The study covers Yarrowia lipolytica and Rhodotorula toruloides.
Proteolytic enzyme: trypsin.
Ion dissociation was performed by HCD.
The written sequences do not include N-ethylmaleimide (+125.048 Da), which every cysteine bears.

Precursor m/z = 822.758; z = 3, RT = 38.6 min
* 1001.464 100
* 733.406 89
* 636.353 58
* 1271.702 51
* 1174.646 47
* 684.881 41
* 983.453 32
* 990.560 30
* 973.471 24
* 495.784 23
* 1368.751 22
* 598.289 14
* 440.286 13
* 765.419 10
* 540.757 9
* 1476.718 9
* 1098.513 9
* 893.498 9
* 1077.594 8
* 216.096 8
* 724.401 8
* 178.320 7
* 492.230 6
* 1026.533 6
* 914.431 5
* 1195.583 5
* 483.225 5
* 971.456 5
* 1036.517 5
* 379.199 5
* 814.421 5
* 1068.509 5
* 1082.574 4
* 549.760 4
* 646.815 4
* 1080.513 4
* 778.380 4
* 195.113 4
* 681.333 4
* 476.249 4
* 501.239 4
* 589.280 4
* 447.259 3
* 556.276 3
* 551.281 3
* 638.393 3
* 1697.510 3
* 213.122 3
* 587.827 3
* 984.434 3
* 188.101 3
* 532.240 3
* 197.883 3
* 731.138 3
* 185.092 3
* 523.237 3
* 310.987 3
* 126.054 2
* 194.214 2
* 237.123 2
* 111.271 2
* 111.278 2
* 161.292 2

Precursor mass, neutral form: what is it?
In daltons, 2465.252, from (m/z − 1.00728) × 3.

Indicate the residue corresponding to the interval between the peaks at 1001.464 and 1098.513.
With a residue mass of 97.053, proline (P) matches the gap of 97.049.

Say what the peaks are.
440.286 y4 | 638.393 y6 +PT | 447.259 y9^2 +PAS | 990.560 y10 +P | 495.784 y10^2 | 1077.594 y11 +S | 1174.646 y12 +P | 587.827 y12^2 | 1271.702 y13 +P | 636.353 y13^2 | 1368.751 y14 +P | 684.881 y14^2 | 733.406 y15^2 +P | 1082.574 y22^2 | 216.096 b2 +NT | 914.431 b9 | 1001.464 b10 +S | 501.239 b10^2 | 1098.513 b11 +P | 549.760 b11^2 | 598.289 b12^2 +P | 646.815 b13^2 +P | 1476.718 b15 +PS | 724.401 y15-H2O^2 | 983.453 b10-H2O | 984.434 b10-NH3 | 492.230 b10-H2O^2 | 1080.513 b11-H2O | 540.757 b11-H2O^2 | 589.280 b12-H2O^2 | 778.380 b16-H2O^2 | 188.101 a2 | 973.471 a10 | 185.092 internal SP | 195.113 internal PP | 379.199 internal SPPP | 476.249 internal PPPPS | 551.281 internal PPASPT

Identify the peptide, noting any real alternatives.
NTSPRPSSSSPPPPSPPASPTPPVK (confident, 99%)

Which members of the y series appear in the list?
y4, y6, y9, y10, y11, y12, y13, y14, y15 and y22.

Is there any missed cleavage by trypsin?
Count: 0.

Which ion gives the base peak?
What appears at m/z 1001.464 is b10, namely the first 10 residues (NTSPRPSSSS), charge 1+.